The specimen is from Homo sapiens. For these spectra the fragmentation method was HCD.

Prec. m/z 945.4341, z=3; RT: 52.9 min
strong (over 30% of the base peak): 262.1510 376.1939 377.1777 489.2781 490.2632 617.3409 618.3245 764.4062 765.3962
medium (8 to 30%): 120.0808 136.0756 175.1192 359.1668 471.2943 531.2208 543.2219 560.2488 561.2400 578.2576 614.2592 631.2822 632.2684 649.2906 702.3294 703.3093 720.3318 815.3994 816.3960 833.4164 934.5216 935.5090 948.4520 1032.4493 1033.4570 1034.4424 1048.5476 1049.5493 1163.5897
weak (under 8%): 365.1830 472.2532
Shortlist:
- TSGFNAAALDYEADGSTNN[Deamidated]GIFQINSR, 85%
- TSGFNAAALDYEADGSTN[Deamidated]NGIFQINSR, 5%
The peaks do not settle the modification site.
Modifications: deamidation on N19
Elemental formula: C120H180N34O46
Theoretical neutral mass: 2833.2791 Da
Precursor mass error: +0.5 ppm
Intensity explained: 59%
Cleavages seen: 13 of 26
From protein: Sperm acrosome membrane-associated protein 3 (SPACA3, Q8IXA5)
Protein positions: 122-148
Matched peaks under the best match: y2 (262.15) | y6 (764.41) | y3 (376.19) | y4 (489.28) | y5 (617.34) | b9 (833.42) | b9-NH3 (816.40) | y9 (1049.55) | b10 (948.45) | b7-NH3 (632.27) | b9-H2O (815.40) | b8-NH3 (703.31) | y1 (175.12) | Imm-F (120.08) | b7 (649.29) | b7-H2O (631.28) | y10 (1163.59) | b8 (720.33) | b6-H2O (560.25) | b6 (578.26) | Imm-Y (136.08) | y3-NH3 (359.17) | y4-NH3 (472.25)